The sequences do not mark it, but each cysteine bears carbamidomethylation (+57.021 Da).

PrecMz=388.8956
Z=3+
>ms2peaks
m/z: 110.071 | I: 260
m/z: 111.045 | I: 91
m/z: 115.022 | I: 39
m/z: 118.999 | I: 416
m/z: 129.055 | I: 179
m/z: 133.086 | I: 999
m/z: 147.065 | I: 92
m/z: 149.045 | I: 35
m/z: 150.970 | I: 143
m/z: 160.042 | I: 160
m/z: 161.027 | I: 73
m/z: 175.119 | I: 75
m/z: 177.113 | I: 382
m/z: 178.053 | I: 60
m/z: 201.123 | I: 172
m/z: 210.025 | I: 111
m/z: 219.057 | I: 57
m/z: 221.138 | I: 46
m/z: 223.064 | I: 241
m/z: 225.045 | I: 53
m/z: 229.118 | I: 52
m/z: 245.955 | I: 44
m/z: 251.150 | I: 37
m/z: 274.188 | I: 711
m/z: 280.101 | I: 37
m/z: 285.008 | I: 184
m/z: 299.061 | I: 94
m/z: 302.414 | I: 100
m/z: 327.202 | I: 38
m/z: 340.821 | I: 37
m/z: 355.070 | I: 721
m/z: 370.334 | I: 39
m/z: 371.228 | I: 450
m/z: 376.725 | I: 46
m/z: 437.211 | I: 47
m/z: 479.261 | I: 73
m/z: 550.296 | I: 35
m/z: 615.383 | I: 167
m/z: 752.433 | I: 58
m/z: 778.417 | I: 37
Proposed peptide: IDLAHLLDVR (confident)
Modified residues: none; Calculated monoisotopic mass: 1163.6663 Da; Error: -1.1 ppm; Explained intensity: 24%; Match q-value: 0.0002; Measured neutral mass: 1163.665 Da; Order taken from the database: I1-D2, L3-A4, L6-D8
Annotated peaks:
110.071	immonium H
175.119	y1+
201.123	a2+
229.118	b2+
274.188	y2+
376.725	y6++
479.261	internal-HLLD
550.296	b5+
615.383	y5+

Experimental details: Proteolysis: trypsin. Instrument = Orbitrap Fusion. Processing: isotope clusters collapsed and converted to charge 1; other peaks left as measured.